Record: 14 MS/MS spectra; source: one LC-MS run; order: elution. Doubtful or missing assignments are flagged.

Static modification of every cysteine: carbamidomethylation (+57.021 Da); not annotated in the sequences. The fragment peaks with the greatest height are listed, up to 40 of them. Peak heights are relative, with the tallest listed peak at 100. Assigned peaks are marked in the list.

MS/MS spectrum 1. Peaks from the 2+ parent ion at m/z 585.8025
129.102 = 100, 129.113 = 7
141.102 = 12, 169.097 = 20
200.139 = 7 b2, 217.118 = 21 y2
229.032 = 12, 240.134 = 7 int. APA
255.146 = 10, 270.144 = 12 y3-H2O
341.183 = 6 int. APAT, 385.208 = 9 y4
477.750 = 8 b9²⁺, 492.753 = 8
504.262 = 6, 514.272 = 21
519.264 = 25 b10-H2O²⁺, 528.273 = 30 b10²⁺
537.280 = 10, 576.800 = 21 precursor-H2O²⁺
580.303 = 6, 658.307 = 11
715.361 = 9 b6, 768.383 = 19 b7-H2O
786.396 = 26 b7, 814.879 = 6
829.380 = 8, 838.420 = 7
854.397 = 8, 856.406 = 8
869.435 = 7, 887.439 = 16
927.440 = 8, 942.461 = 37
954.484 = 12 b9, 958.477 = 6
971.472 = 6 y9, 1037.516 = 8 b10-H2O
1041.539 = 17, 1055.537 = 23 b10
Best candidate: KAEEEKAPATP
Certainty: 99%

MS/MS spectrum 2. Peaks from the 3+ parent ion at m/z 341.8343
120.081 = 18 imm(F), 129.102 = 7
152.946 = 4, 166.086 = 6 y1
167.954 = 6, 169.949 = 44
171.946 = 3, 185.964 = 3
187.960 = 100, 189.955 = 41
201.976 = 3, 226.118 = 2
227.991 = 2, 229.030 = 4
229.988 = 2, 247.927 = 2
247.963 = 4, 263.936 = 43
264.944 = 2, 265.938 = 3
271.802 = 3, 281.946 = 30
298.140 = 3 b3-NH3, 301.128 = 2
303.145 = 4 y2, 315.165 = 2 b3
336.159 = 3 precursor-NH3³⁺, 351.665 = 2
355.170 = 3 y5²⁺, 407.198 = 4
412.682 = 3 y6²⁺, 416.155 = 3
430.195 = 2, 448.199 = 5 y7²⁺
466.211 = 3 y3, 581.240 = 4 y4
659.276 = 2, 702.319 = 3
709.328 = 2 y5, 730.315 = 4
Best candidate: KADKDYHF
Certainty: 90%

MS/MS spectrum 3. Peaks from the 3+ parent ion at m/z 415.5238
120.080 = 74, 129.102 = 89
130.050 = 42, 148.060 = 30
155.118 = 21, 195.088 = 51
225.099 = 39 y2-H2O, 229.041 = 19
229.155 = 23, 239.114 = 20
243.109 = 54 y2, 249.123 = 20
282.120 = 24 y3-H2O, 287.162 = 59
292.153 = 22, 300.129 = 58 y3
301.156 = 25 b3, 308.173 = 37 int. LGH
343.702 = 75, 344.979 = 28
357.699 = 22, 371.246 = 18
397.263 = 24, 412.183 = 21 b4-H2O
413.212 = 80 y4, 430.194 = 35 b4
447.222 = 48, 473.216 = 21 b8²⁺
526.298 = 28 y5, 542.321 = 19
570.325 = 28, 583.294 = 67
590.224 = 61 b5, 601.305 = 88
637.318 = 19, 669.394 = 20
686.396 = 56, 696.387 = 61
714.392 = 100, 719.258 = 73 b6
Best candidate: KGDECELLGHS
Certainty: 99%

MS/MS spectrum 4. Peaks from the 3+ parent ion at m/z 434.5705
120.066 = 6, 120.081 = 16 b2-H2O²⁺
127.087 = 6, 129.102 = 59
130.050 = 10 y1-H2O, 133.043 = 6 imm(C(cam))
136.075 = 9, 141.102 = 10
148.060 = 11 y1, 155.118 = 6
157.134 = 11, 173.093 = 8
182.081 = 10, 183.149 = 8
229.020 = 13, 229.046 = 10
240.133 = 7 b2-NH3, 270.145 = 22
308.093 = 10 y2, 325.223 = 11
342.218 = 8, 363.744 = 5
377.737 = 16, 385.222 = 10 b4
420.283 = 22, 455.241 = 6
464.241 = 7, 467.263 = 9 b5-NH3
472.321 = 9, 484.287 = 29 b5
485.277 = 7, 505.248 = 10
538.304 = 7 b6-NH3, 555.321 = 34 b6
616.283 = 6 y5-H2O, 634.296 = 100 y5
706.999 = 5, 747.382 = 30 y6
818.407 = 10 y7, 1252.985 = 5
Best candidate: KQAGVAIGRLCE
Certainty: 99%

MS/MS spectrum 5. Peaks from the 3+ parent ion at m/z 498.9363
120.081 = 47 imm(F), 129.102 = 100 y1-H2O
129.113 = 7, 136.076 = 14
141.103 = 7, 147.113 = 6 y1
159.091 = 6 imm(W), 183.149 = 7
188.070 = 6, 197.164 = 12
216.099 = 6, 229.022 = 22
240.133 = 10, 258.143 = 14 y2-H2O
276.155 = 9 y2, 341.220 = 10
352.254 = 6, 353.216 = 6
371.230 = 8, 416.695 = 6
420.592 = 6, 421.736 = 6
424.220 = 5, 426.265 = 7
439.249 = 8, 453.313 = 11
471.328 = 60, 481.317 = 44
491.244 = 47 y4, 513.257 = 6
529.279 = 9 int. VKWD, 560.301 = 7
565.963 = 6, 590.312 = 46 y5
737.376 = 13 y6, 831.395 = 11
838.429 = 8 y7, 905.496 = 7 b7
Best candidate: KVKWDTFVSQEK
Certainty: 99%

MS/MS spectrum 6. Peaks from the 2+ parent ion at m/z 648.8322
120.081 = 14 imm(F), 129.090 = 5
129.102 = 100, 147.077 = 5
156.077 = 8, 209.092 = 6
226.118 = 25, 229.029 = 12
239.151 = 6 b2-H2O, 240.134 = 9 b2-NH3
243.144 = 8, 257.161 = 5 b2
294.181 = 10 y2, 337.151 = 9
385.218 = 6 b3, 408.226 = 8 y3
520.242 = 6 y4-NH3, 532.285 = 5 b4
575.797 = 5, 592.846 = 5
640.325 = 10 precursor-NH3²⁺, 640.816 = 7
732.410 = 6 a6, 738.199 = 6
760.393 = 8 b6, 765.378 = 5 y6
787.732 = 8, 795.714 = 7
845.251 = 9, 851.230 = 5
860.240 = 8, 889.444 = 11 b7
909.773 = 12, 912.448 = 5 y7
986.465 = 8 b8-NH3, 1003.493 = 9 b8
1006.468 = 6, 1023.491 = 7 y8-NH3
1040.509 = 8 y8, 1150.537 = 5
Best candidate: KQQFDLENKF
Certainty: 99%

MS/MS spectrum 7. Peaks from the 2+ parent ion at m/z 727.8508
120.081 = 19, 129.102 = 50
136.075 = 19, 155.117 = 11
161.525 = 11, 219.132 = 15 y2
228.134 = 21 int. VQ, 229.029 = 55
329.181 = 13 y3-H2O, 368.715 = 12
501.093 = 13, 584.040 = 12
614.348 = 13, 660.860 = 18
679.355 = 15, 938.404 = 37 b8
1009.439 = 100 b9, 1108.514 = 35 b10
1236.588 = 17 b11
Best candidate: KTTCSCSLAVQLS
Certainty: 90%

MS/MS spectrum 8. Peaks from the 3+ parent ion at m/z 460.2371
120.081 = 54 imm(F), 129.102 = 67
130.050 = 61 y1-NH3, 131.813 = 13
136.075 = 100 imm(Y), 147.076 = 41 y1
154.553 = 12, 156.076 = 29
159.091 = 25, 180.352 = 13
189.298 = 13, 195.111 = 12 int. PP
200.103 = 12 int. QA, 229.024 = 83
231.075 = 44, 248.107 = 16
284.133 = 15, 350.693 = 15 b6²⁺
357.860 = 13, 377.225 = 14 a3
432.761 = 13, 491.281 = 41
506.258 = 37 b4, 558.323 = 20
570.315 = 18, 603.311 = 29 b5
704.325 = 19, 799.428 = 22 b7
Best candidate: KEFTPPVQAAYQ
Certainty: 90%

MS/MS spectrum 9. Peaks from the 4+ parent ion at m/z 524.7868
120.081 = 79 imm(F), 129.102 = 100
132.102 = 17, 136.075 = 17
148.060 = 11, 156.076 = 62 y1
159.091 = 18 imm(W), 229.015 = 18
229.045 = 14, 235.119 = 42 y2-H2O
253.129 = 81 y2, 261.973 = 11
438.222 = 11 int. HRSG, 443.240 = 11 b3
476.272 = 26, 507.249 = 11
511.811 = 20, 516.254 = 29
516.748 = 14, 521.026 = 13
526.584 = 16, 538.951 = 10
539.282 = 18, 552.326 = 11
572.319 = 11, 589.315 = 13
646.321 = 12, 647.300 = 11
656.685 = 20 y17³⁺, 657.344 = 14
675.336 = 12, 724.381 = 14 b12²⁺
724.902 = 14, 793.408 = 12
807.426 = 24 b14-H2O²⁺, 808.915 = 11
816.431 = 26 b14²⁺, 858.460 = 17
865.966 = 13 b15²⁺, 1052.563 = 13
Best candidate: KWQIVHFHRSGAPSVLPH
Certainty: 90%

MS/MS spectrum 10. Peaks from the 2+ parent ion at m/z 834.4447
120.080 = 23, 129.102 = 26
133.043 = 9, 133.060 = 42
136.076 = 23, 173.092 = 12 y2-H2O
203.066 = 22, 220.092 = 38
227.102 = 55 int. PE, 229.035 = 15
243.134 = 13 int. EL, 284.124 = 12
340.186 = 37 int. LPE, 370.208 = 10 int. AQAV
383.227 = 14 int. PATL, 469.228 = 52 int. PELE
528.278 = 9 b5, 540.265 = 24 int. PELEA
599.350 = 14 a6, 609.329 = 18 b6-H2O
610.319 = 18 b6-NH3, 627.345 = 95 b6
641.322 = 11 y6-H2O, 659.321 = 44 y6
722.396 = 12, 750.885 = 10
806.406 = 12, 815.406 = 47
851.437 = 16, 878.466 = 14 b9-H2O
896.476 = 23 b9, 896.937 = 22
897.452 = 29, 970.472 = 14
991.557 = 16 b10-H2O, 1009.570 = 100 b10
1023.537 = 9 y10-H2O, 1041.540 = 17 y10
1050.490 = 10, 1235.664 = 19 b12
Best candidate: KEAQAVPATLPELEAT
Certainty: 90%

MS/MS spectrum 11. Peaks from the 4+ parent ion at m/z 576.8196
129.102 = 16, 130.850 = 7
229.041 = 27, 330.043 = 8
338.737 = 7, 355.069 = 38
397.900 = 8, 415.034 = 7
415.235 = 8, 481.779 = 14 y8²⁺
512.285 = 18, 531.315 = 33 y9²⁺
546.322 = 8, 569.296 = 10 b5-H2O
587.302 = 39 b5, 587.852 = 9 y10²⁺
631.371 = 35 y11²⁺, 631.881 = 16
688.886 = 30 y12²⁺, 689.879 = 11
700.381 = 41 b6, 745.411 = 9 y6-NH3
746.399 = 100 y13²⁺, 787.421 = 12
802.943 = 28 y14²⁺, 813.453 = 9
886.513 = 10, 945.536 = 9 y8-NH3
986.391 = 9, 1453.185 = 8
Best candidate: KETDLLLDDSLVSIFGNRRL
Certainty: 90%

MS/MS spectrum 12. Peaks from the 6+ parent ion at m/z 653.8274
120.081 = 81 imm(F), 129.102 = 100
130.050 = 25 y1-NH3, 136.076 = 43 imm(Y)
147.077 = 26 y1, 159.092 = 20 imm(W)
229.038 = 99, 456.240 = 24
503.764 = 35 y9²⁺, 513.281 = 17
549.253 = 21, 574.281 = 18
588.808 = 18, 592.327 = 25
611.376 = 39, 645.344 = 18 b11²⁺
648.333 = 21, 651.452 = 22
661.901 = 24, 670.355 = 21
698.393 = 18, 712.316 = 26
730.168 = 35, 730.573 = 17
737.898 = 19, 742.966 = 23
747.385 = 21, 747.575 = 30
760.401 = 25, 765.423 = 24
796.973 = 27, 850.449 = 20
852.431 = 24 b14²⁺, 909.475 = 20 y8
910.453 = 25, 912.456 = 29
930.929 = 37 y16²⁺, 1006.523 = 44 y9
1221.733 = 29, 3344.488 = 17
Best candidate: KYDADLENKLVDWIILQCAEDIEHPPPGRAHFQ
Certainty: 60%
Alternatives: another sequence or form (confidence 40%)

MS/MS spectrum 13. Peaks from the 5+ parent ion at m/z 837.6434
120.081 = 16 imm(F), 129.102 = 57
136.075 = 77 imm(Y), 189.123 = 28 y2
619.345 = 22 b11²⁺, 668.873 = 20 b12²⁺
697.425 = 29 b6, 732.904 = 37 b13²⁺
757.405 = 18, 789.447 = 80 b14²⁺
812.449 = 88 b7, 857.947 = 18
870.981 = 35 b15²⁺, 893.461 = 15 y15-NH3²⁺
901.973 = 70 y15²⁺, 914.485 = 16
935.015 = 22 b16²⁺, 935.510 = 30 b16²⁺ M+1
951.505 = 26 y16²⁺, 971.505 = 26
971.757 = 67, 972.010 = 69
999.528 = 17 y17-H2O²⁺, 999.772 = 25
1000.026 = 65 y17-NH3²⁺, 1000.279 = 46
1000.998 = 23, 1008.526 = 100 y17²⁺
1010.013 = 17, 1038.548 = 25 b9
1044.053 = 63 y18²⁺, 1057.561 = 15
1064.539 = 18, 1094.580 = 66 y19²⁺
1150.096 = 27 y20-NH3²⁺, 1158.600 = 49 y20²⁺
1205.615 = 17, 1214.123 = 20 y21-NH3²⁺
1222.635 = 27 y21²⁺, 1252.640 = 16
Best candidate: KLIENVDPEKAVQLYQQTANVFENEERLRQAVELLG
Certainty: 90%

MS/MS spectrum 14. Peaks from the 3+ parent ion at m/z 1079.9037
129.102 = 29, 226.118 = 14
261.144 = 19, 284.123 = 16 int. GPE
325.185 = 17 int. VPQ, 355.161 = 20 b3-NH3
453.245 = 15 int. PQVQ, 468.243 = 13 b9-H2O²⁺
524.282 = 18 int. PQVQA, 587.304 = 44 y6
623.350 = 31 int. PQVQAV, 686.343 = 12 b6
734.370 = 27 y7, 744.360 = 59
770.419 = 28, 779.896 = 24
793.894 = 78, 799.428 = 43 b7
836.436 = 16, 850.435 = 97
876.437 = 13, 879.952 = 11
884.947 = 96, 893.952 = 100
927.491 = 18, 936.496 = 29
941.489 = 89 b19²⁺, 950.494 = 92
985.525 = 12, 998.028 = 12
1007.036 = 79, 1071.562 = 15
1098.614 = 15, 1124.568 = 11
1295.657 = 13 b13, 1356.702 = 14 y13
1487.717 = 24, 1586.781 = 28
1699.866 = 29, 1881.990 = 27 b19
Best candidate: KQDSNLIGPEGGVLSSTVVPQVQAVFPEGALT
Certainty: 60%
Alternatives: another sequence or form (confidence 40%)
Apparently also in the isolation window: KIETELRDICNDVLSLLE, charge 2, m/z 1080.57; its peaks: y2 261.144, b8 985.525, b9 1098.614, b12 1487.717, b13 1586.781, b14 1699.866

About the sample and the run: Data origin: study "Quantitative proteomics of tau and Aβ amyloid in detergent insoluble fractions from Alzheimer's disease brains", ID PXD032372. Source organism: Homo sapiens. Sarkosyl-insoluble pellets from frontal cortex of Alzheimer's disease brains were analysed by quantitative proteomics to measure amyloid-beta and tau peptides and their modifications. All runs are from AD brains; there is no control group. Recorded for this sample: material: frontal cortex; clinical group: Alzheimer's disease. Enzyme used for proteolysis: Lys-N. Spectra were acquired by HCD fragmentation; the instrument was Orbitrap Eclipse.